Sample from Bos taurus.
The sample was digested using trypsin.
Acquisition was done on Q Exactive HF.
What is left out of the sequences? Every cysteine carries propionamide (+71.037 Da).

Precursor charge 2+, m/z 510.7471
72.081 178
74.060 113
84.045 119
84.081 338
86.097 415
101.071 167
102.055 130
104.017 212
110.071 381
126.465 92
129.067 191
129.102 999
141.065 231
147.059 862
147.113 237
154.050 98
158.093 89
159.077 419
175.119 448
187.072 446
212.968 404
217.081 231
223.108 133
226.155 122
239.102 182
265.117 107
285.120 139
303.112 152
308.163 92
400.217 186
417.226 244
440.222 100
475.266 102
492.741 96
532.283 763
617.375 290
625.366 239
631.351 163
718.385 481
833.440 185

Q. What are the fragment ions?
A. {"72.081": "imm. V", "101.071": "a2", "129.067": "b2", "158.093": "y1-17", "175.119": "y1", "303.112": "b3", "475.266": "y4", "532.283": "y5", "631.351": "y6", "718.385": "y7"}

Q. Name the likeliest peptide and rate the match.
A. GACSVGSNVR
Assignment confidence: 99%

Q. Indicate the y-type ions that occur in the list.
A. y1, y4, y5, y6 and y7.

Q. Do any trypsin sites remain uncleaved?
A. There are none.

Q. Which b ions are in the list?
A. b2 and b3.

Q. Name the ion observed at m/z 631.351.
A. The signal at m/z 631.351 is annotated y6: the last 6 residues (VGSNVR), charge 1+.